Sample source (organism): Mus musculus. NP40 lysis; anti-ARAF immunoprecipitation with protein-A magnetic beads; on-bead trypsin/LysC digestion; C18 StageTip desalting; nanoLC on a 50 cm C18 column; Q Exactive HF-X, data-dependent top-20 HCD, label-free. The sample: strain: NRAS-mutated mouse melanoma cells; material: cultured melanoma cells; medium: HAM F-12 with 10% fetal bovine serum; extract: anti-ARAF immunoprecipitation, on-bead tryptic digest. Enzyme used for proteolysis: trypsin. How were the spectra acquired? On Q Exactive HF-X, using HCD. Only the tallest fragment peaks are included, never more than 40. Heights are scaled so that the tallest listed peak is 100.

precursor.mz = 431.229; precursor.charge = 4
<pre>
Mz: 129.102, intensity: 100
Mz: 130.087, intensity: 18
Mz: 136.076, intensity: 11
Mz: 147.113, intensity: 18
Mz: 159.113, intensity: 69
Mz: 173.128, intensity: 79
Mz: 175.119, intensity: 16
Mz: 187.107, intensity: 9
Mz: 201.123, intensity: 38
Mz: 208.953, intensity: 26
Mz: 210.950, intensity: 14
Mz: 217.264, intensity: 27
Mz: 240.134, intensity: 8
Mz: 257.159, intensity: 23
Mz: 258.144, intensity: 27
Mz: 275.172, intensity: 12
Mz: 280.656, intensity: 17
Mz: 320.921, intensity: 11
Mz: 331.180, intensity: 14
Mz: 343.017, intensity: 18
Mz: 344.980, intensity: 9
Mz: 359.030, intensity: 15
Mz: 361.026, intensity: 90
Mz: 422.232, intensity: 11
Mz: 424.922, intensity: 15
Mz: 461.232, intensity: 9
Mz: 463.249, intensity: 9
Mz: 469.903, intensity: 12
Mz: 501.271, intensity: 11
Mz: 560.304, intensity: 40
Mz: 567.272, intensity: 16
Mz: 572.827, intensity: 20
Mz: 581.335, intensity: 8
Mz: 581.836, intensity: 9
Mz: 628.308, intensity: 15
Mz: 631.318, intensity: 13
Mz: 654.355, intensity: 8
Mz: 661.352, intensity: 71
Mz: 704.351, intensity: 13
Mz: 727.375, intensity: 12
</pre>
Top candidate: SVKPDGHVSRTPADQK 90%
Modified residues: none; Bond coverage: 6 of 15; Protein match: E3 ubiquitin-protein ligase MYCBP2 (Mycbp2, Q7TPH6); Species: Mus musculus; Precursor neutral mass: 1720.887 Da; Order not shown by the fragments: S1-V2, P4-H7, V8-P12, A13-D14
Fragment assignments:
y1 147.113
y2 275.172
y4 461.232
y9^2 501.271
y13^2 704.351
y13^3 469.903
b2 187.107
y1-H2O 129.102
y1-NH3 130.087
y2-H2O 257.159
y2-NH3 258.144
b6-NH3 567.272
a2 159.113